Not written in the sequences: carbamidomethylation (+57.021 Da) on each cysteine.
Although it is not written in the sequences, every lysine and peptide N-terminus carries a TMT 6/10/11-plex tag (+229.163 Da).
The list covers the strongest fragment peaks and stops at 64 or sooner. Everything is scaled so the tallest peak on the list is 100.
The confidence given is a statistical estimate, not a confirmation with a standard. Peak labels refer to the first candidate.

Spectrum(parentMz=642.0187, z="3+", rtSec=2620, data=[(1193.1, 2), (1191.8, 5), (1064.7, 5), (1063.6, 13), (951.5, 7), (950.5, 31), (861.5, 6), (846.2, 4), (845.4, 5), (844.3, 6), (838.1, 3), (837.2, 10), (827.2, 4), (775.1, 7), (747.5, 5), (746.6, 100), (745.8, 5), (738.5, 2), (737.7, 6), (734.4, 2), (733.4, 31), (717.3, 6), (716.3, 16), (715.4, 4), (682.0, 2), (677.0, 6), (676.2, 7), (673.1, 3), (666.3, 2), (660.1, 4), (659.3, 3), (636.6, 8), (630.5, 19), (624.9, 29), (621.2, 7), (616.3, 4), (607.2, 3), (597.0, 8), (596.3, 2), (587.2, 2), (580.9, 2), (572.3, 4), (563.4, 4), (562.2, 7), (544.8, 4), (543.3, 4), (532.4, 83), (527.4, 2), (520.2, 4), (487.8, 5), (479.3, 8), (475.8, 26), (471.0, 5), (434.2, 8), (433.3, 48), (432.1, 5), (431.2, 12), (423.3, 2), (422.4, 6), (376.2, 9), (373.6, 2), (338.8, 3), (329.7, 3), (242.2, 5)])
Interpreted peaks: [(376.2, "y1"), (431.2, "y6++"), (433.3, "y2"), (434.2, "y2 13C"), (475.8, "b6++"), (487.8, "y7++"), (532.4, "b7++"), (562.2, "y3"), (596.3, "b8++"), (621.2, "b3"), (624.9, "b9++"), (659.3, "y4-NH3"), (676.2, "y4"), (682.0, "b10++"), (715.4, "y5-H2O"), (716.3, "y5-NH3"), (717.3, "y5-NH3 13C"), (733.4, "y5"), (734.4, "y5 13C"), (746.6, "b11++"), (837.2, "b5"), (838.1, "b5 13C"), (861.5, "y6"), (950.5, "b6"), (951.5, "b6 13C"), (1063.6, "b7"), (1064.7, "b7 13C"), (1191.8, "b8")]
Best candidate: EYVTDLLQGNEGK
Confidence: almost certain
PTMs: only the fixed ones | Elemental formula: C79[13C]8H140N18[15N]2O28 | Monoisotopic mass: 1923.0355 Da | Error: -0.6 ppm | Matched intensity: 74% | Backbone bonds with an ion: 9 of 12 | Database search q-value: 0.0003 | Protein's organism: Homo sapiens

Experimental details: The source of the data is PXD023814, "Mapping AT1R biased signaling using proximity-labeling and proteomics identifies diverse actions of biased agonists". The biological source of the sample is Homo sapiens. Experimental condition: material: cells (streptavidin-enriched proximity-labeled proteins); genotype: doxycycline-inducible AT1R-APEX overexpression; extract: biotin-streptavidin enrichment; method: TMT multiplexed labeling, Orbitrap. Digestion of the proteins employed trypsin. Fragmentation type: CID. Fragment masses are of low resolution, good to about 0.5 m/z.